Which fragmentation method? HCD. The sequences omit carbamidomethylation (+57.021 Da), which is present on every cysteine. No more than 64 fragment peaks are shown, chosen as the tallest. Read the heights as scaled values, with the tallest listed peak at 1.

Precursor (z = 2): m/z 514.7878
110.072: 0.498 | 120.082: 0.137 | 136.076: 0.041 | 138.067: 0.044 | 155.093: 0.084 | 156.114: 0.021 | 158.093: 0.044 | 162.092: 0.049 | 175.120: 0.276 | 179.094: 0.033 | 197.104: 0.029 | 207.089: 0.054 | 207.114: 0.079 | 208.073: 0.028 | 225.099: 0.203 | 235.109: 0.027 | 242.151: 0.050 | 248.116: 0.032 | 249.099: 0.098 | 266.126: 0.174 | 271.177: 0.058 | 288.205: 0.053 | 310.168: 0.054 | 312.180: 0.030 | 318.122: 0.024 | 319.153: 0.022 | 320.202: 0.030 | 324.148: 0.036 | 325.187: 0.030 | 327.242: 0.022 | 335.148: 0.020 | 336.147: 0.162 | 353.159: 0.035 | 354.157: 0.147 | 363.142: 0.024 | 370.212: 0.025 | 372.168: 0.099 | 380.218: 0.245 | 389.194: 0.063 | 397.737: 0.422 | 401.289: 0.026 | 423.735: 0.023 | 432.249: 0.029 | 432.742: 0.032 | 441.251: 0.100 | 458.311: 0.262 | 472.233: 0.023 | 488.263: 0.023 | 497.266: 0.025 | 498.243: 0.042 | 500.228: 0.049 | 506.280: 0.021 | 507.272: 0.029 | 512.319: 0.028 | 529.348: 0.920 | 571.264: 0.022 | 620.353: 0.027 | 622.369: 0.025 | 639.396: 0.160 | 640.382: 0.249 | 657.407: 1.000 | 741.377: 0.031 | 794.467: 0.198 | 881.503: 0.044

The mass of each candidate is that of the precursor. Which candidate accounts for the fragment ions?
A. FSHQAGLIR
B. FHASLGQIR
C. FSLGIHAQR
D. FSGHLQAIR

(A)

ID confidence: very high, 99%
Identified fragments:
ion	m/z
y1	175.120
y2	288.205
y3	401.289
y4	458.311
y5	529.348
y6	657.407
y7	794.467
y7(2+)	397.737
y8	881.503
y8(2+)	441.251
b2	235.109
b3	372.168
b4	500.228
b5	571.264
b7	741.377
y1-NH3	158.093
y2-NH3	271.177
y5-NH3	512.319
y6-NH3	640.382
y8-H2O(2+)	432.249
y8-NH3(2+)	432.742
b3-H2O	354.157
a2	207.114
a4	472.233
p-NH3(2+)	506.280
SH-CO internal	197.104
SH-H2O internal	207.089
SH internal	225.099
AGL internal	242.151
HQ internal	266.126
SHQ-H2O internal	335.148
SHQ internal	353.159
QAGL internal	370.212
H immonium	110.072
F immonium	120.082